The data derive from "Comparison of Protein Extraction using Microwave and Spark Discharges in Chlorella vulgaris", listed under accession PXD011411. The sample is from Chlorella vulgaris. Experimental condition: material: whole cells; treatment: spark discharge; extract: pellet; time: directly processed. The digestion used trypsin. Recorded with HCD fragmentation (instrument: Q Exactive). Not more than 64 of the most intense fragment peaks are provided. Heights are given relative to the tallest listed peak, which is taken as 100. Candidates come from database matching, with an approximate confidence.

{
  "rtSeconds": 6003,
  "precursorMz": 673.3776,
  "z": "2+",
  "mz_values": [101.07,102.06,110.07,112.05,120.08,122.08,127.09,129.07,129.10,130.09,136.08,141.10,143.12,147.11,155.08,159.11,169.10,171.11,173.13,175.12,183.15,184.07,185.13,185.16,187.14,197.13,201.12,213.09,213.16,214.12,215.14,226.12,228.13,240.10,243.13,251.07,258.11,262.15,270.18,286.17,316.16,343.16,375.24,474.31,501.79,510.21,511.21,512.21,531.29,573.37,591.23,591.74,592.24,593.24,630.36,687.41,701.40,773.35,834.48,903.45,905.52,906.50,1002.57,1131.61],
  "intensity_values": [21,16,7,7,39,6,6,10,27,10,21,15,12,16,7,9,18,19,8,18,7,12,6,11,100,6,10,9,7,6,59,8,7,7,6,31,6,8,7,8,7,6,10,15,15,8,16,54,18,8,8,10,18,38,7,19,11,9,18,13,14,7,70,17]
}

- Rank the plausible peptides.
  TLEPAFNVVLSR (99%)

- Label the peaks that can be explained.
  a(2)	187.14
y(9)	1002.57
b(2)	215.14
imm F	120.08
y(6)	687.41
y(1)	175.12
internal-PA	169.10
y(7)	834.48
y(10)	1131.61
imm E	102.06
internal-PA-CO	141.10
y(9)^2+	501.79
y(4)	474.31
y(8)	905.52
internal-VL-CO	185.16
internal-LS	201.12
y(3)	375.24
y(5)	573.37
y(2)	262.15
internal-LS-CO	173.13
internal-VL	213.16
internal-PAF	316.16
b(2)-H2O	197.13
internal-LE	243.13
internal-NV	214.12

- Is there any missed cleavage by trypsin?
  There are none.